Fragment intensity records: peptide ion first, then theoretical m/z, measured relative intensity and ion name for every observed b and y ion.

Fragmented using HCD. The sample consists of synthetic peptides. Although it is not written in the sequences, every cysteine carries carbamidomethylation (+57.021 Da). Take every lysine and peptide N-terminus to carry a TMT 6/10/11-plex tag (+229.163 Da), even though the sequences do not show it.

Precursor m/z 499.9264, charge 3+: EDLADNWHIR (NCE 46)
175.12;31.0[y(1)]  213.13;5.0[y(3)++]  288.20;18.0[y(2)]  359.21;15.0[b(1)]
425.26;25.0[y(3)]  456.23;1.0[y(7)++]  474.24;100.0[b(2)]  587.32;21.0[b(3)]
611.34;5.0[y(4)]  658.36;7.0[b(4)]  725.38;4.0[y(5)]  773.39;13.0[b(5)]
840.41;2.0[y(6)]  887.43;3.0[b(6)]

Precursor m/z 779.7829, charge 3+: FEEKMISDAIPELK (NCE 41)
358.23;4.0[y(4)++]  376.28;31.0[y(1)]  377.24;7.0[b(1)]  489.36;30.0[y(2)]
496.79;10.0[b(4)++]  506.28;8.0[b(2)]  562.31;16.0[b(5)++]  618.40;10.0[y(3)]
618.86;10.0[b(6)++]  635.32;8.0[b(3)]  662.37;6.0[b(7)++]  715.46;77.0[y(4)]
719.89;100.0[b(8)++]  755.40;24.0[b(9)++]  811.95;4.0[b(10)++]  828.54;4.0[y(5)]
899.58;4.0[y(6)]  992.58;3.0[b(4)]  1014.60;1.0[y(7)]  1101.64;3.0[y(8)]
1123.62;2.0[b(5)]  1236.71;1.0[b(6)]  1438.77;5.0[b(8)]  1509.80;2.0[b(9)]

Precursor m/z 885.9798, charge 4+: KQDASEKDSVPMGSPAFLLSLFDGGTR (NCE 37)
175.12;7.0[y(1)]  276.17;1.0[y(2)]  333.19;2.0[y(3)]  390.21;60.0[y(4)]
415.76;22.0[b(3)++]  451.28;2.0[b(4)++]  494.80;1.0[b(5)++]  505.24;15.0[y(5)]
530.64;21.0[b(8)+++]  559.32;5.0[b(6)++]  559.65;23.0[b(9)+++]  587.43;3.0[b(1)]
592.68;44.0[b(10)+++]  625.03;10.0[b(11)+++]  652.30;36.0[y(6)]  668.71;16.0[b(12)+++]
687.71;26.0[b(13)+++]  697.38;2.0[y(13)++]  716.72;62.0[b(14)+++]  737.95;5.0[b(7)++]
749.07;8.0[b(15)+++]  765.39;28.0[y(7)]  769.40;1.0[y(15)++]  772.75;88.0[b(16)+++]
795.46;32.0[b(8)++]  821.78;15.0[b(17)+++]  830.51;13.0[b(3)]  838.97;34.0[b(9)++]
852.42;100.0[y(8)]  859.47;9.0[b(18)+++]  888.51;96.0[b(10)++]  901.55;2.0[b(4)]
937.04;4.0[b(11)++]  965.51;69.0[y(9)]  1002.56;18.0[b(12)++]  1031.07;22.0[b(13)++]
1074.58;52.0[b(14)++]  1078.59;33.0[y(10)]  1117.63;4.0[b(6)]  1123.11;2.0[b(15)++]
1158.63;35.0[b(16)++]  1225.66;19.0[y(11)]  1232.16;19.0[b(17)++]  1288.70;4.0[b(18)++]
1296.69;8.0[y(12)]  1393.75;15.0[y(13)]  1480.78;2.0[y(14)]  1537.80;5.0[y(15)]
1676.94;1.0[b(9)]  1765.89;5.0[y(17)]  1776.01;2.0[b(10)]

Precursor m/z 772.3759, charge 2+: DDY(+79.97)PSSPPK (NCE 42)
345.20;31.0[b(1)]  376.28;55.0[y(1)]  460.22;100.0[b(2)]  473.33;39.0[y(2)]
570.38;70.0[y(3)]  657.41;12.0[y(4)]  703.25;26.0[b(3)]  744.45;3.0[y(5)]
800.31;4.0[b(4)]  841.50;13.0[y(6)]  887.34;3.0[b(5)]  974.37;2.0[b(6)]
1084.53;1.0[y(7)]  1199.55;1.0[y(8)]

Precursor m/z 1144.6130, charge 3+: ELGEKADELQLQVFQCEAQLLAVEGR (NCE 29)
175.12;3.0[y(1)]  232.14;18.0[y(2)]  359.21;8.0[b(1)]  361.18;23.0[y(3)]
460.25;16.0[y(4)]  472.30;5.0[b(2)]  508.31;4.0[b(5)++]  529.32;1.0[b(3)]
531.29;29.0[y(5)]  543.83;3.0[b(6)++]  601.35;45.0[b(7)++]  644.37;19.0[y(6)]
658.36;6.0[b(4)]  665.87;21.0[b(8)++]  687.35;2.0[y(12)++]  722.41;22.0[b(9)++]
757.46;14.0[y(7)]  760.88;1.0[y(13)++]  786.44;66.0[b(10)++]  842.98;53.0[b(11)++]
885.52;14.0[y(8)]  907.01;100.0[b(12)++]  956.55;88.0[y(9)]  1015.62;2.0[b(5)]
1030.08;26.0[b(14)++]  1085.59;18.0[y(10)]  1094.11;20.0[b(15)++]  1174.12;5.0[b(16)++]
1201.68;7.0[b(7)]  1238.64;10.0[b(17)++]  1245.63;34.0[y(11)]  1274.16;9.0[b(18)++]
1330.73;5.0[b(8)]  1338.19;13.0[b(19)++]  1373.68;24.0[y(12)]  1387.74;3.0[y(22)++]
1394.73;8.0[b(20)++]  1443.81;8.0[b(9)]  1451.28;8.0[b(21)++]  1452.26;9.0[y(23)++]
1480.77;1.0[y(24)++]  1486.79;6.0[b(22)++]  1520.75;45.0[y(13)]  1536.33;5.0[b(23)++]
1537.31;8.0[y(25)++]  1571.87;8.0[b(10)]  1600.85;3.0[b(24)++]  1619.82;20.0[y(14)]
1629.36;2.0[b(25)++]  1684.95;6.0[b(11)]  1747.88;12.0[y(15)]  1813.01;5.0[b(12)]
1860.96;6.0[y(16)]  1912.08;4.0[b(13)]  1989.02;2.0[y(17)]

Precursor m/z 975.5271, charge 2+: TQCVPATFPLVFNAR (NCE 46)
175.12;58.0[y(1)]  246.16;15.0[y(2)]  331.22;82.0[b(1)]  360.20;9.0[y(3)]
459.28;89.0[b(2)]  507.27;13.0[y(4)]  606.34;7.0[y(5)]  619.31;100.0[b(3)]
718.38;69.0[b(4)]  815.43;3.0[b(5)]  816.47;15.0[y(7)]  886.47;13.0[b(6)]
963.54;5.0[y(8)]  987.51;12.0[b(7)]  1064.59;2.0[y(9)]  1134.58;4.0[b(8)]
1232.68;11.0[y(11)]

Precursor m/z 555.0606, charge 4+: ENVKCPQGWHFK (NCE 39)
330.71;38.0[y(3)++]  359.21;5.0[b(1)]  376.28;48.0[y(1)]  423.74;2.0[y(4)++]
452.26;3.0[y(5)++]  465.29;45.0[b(4)++]  473.26;13.0[b(2)]  523.34;100.0[y(2)]
545.31;57.0[b(5)++]  564.81;4.0[y(7)++]  565.63;4.0[b(10)+++]  572.32;5.0[b(3)]
593.84;3.0[b(6)++]  620.34;2.0[y(11)+++]  657.87;30.0[b(7)++]  660.40;28.0[y(3)]
686.38;58.0[b(8)++]  779.42;12.0[b(9)++]  846.48;2.0[y(4)]  903.50;5.0[y(5)]
929.58;1.0[b(4)]  1128.62;1.0[y(7)]

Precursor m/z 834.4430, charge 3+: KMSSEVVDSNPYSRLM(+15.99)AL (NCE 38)
132.10;3.0[y(1)]  203.14;3.0[y(2)]  294.22;5.0[b(1)++]  350.17;1.0[y(3)]
359.74;3.0[b(2)++]  403.25;9.0[b(3)++]  446.77;10.0[b(4)++]  483.76;1.0[y(8)++]
511.29;100.0[b(5)++]  560.83;47.0[b(6)++]  587.43;6.0[b(1)]  610.36;15.0[b(7)++]
619.36;1.0[y(5)]  667.87;51.0[b(8)++]  706.39;4.0[y(6)]  711.39;12.0[b(9)++]
718.47;1.0[b(2)]  768.41;16.0[b(10)++]  869.45;3.0[y(7)]  892.53;1.0[b(4)]
898.47;1.0[b(12)++]  966.51;10.0[y(8)]  1021.58;11.0[b(5)]  1120.64;6.0[b(6)]
1167.58;3.0[y(10)]  1282.61;2.0[y(11)]  1334.74;3.0[b(8)]  1381.68;2.0[y(12)]
1535.81;1.0[b(10)]

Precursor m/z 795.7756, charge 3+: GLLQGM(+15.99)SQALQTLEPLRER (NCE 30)
175.12;60.0[y(1)]  335.70;100.0[y(5)++]  513.36;20.0[b(3)]  641.42;20.0[b(4)]
1106.10;20.0[b(18)++]